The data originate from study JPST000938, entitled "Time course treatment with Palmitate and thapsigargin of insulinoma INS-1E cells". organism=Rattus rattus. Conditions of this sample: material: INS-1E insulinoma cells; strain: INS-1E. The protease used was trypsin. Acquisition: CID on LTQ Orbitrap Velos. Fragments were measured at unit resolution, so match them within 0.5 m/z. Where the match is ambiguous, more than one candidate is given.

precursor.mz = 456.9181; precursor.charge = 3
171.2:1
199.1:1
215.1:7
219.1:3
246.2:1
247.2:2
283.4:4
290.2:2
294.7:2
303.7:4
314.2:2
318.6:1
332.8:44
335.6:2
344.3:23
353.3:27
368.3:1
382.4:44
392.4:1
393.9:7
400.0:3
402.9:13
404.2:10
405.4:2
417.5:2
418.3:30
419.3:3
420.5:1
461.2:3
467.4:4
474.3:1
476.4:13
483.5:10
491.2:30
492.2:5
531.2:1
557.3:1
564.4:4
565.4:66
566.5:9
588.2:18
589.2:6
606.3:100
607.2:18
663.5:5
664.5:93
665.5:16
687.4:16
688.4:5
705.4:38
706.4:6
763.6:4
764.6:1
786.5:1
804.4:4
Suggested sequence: [+304.2054]-IFVVDSNDR, 0.99
Mods: an iTRAQ 8-plex tag on the N-terminus
Chemical formula: C53[13C]7H97N16[15N]O19
Theoretical neutral mass: 1367.7352 Da
Precursor error: -2.0 ppm
Explained intensity: 92%
Bonds covered: 7 of 8
Precursor neutral mass: 1367.732 Da
Cleavage: one end was not made by the enzyme
Order taken from the database: D8-R9
Peak labels:
290.2: y2
303.7: y5(2+)
332.8: b3(2+)
344.3: y6-18(2+)
353.3: y6(2+)
382.4: b4(2+)
402.9: y7(2+)
404.2: y3
405.4: y3+i
418.3: b1
419.3: b1+i
467.4: y8-18(2+)
476.4: y8(2+)
483.5: b6(2+)
491.2: y4
492.2: y4+i
565.4: b2
566.5: b2+i
588.2: y5-18
589.2: y5-18+i
606.3: y5
607.2: y5+i
664.5: b3
665.5: b3+i
687.4: y6-18
688.4: y6-18+i
705.4: y6
706.4: y6+i
763.6: b4
764.6: b4+i
804.4: y7